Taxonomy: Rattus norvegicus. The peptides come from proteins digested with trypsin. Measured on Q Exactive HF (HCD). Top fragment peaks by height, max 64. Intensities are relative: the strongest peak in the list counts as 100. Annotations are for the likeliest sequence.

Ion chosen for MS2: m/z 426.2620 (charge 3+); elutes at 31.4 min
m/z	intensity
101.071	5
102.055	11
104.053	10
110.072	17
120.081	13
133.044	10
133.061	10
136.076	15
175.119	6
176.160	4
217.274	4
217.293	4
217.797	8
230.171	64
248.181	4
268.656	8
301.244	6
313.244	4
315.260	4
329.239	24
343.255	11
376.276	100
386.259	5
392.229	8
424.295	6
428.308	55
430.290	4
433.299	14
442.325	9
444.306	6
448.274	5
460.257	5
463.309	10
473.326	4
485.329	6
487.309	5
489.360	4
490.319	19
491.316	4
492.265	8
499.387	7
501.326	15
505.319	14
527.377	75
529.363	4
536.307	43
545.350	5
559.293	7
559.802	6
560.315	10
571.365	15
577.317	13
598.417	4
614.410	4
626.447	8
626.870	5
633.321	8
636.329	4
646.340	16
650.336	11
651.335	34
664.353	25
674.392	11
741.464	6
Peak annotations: 376.276 is y_1 +K[TMT6plex], 536.307 is y_2 +C[Carbamidomethyl], 268.656 is y_2 2+, 651.335 is y_3 +D, 329.239 is b_1 +[TMT6plex]-V, 428.308 is b_2 +V, 527.377 is b_3 +V, 626.447 is b_4 +V, 741.464 is b_5 +D, 633.321 is y_3-H2O, 301.244 is a_1, 499.387 is a_3, 133.044 is imm. C(cam), 230.171 is whole tag
Shortlist:
1. [TMT6plex]-VVVVDC[Carbamidomethyl]K[TMT6plex] (prob. 99%)
Precursor mass error: +1.2 ppm
Share of listed intensity explained: 52%
Bonds covered: 6 of 6